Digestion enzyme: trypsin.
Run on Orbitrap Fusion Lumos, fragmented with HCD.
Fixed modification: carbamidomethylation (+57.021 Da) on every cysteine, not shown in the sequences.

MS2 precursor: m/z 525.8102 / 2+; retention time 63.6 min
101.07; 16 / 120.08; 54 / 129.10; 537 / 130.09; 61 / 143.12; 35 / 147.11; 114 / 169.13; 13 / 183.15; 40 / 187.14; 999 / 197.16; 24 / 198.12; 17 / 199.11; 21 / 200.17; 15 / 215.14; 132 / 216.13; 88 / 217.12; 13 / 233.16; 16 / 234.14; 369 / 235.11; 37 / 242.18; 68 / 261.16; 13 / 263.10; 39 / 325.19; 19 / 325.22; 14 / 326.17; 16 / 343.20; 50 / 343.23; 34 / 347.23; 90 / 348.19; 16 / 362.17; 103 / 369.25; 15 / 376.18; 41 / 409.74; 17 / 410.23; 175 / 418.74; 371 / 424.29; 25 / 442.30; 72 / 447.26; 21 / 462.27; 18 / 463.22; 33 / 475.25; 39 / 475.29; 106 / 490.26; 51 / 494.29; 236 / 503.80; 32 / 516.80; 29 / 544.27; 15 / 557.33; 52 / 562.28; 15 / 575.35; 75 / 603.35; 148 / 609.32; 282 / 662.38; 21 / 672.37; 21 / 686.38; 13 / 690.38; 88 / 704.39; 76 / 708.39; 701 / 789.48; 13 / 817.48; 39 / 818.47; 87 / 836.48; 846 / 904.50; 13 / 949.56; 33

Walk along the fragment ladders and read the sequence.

The precursor has m/z 525.8102 and charge 2+, which gives a neutral mass of 1049.606 Da.

y ladder, read from the C-terminal end, beginning with water plus a proton (19.018):
y1 147.11: +128.09 = K
y2 234.14: +87.03 = S
y3 347.23: +113.09 = L/I
y4 494.29: +147.06 = F
y5 609.32: +115.03 = D
y6 708.39: +99.07 = V
y7 836.48: +128.09 = K
y8 949.56: +113.08 = L/I
Gap from the last y ion to MH+: 101.05 = T

Beginning at a proton (1.007), read the b ions from the N-terminus:
b2 215.14: +214.13 = possibly L/I + T (order not shown)
b3 343.23: +128.09 = K
b4 442.30: +99.07 = V
b5 557.33: +115.03 = D
b6 704.39: +147.06 = F
b7 817.48: +113.09 = L/I
b8 904.50: +87.02 = S
Last b ion to whole peptide (MH+, less water): 128.10 = K

Peptide match TLKVDFLSK; calc. mass 1049.612 Da. The ladders do not distinguish L from I.

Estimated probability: 0.99
Peak assignments:
120.08 → imm(F)
129.10 → y1-H2O
130.09 → y1-NH3
147.11 → y1
187.14 → a2
215.14 → b2
216.13 → y2-H2O
217.12 → y2-NH3
233.16 → FL-CO internal
234.14 → y2
235.11 → DF-CO internal
242.18 → LK internal
261.16 → FL internal
263.10 → DF internal
325.22 → b3-H2O
343.20 → KVD internal
343.23 → b3
347.23 → y3
348.19 → FLS internal
362.17 → VDF internal
376.18 → DFL internal
409.74 → y7-H2O++
410.23 → y7-NH3++
418.74 → y7++
424.29 → b4-H2O
442.30 → b4
463.22 → DFLS internal
475.25 → VDFL internal
475.29 → y8++
490.26 → KVDF internal
494.29 → y4
516.80 → p-H2O++
557.33 → b5
609.32 → y5
690.38 → y6-H2O
704.39 → b6
708.39 → y6
789.48 → a7
817.48 → b7
818.47 → y7-H2O
836.48 → y7
904.50 → b8
949.56 → y8